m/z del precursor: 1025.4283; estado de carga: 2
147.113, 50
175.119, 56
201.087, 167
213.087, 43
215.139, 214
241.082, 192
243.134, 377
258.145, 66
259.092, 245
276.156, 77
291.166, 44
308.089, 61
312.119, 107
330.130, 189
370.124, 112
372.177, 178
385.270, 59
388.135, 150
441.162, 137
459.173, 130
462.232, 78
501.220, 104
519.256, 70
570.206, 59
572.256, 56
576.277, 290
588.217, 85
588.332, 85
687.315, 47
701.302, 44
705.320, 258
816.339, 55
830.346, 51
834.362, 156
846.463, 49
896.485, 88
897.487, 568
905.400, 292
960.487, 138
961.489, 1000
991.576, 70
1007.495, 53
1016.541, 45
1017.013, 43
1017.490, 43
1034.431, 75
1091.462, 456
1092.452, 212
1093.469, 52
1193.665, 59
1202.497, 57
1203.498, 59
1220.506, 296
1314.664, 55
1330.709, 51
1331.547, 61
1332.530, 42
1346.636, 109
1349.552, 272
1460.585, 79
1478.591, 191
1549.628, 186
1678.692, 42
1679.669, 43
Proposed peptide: IEEEAEEEGEAEEGGWEK (0.99)
Modifications: none
Chemical formula: C85H124N20O39
Calculated mass: 2048.8335 Da
Error: +4.2 ppm
Explained intensity: 61%
Backbone bonds with an ion: 15 of 17
Protein: Eukaryotic translation initiation factor 3 subunit C (eif3c, Q6PFQ2)
Species: Danio rerio
Order not shown by the fragments: I1-E2, G9-E10
Annotation:
147.113, 50 (y1)
175.119, 56 (n/a)
201.087, 167 (internal EA)
213.087, 43 (n/a)
215.139, 214 (a2)
241.082, 192 (internal EE-18)
243.134, 377 (b2)
258.145, 66 (y2-18)
259.092, 245 (internal EE)
276.156, 77 (y2)
291.166, 44 (n/a)
308.089, 61 (n/a)
312.119, 107 (internal EEA-18)
330.130, 189 (internal EEA)
370.124, 112 (internal EEE-18)
372.177, 178 (b3)
385.270, 59 (n/a)
388.135, 150 (internal EEE)
441.162, 137 (n/a)
459.173, 130 (internal EEEA)
462.232, 78 (y3)
501.220, 104 (b4)
519.256, 70 (y4)
570.206, 59 (n/a)
572.256, 56 (b5)
576.277, 290 (y5)
588.217, 85 (n/a)
588.332, 85 (n/a)
687.315, 47 (y6-18)
701.302, 44 (b6)
705.320, 258 (y6)
816.339, 55 (n/a)
830.346, 51 (b7)
834.362, 156 (y7)
846.463, 49 (n/a)
896.485, 88 (n/a)
897.487, 568 (n/a)
905.400, 292 (y8)
960.487, 138 (n/a)
961.489, 1000 (n/a)
991.576, 70 (n/a)
1007.495, 53 (n/a)
1016.541, 45 (n/a)
1017.013, 43 (n/a)
1017.490, 43 (n/a)
1034.431, 75 (n/a)
1091.462, 456 (y10)
1092.452, 212 (n/a)
1093.469, 52 (n/a)
1193.665, 59 (n/a)
1202.497, 57 (y11-18)
1203.498, 59 (y11-18 13C)
1220.506, 296 (y11)
1314.664, 55 (n/a)
1330.709, 51 (n/a)
1331.547, 61 (y12-18)
1332.530, 42 (y12-17)
1346.636, 109 (n/a)
1349.552, 272 (y12)
1460.585, 79 (y13-18)
1478.591, 191 (y13)
1549.628, 186 (y14)
1678.692, 42 (n/a)
1679.669, 43 (n/a)

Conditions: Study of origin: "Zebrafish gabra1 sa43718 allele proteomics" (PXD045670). The analysed material came from Danio rerio. Conditions of this sample: material: whole brain homogenate. Cleaved with trypsin. Instrument = Q Exactive.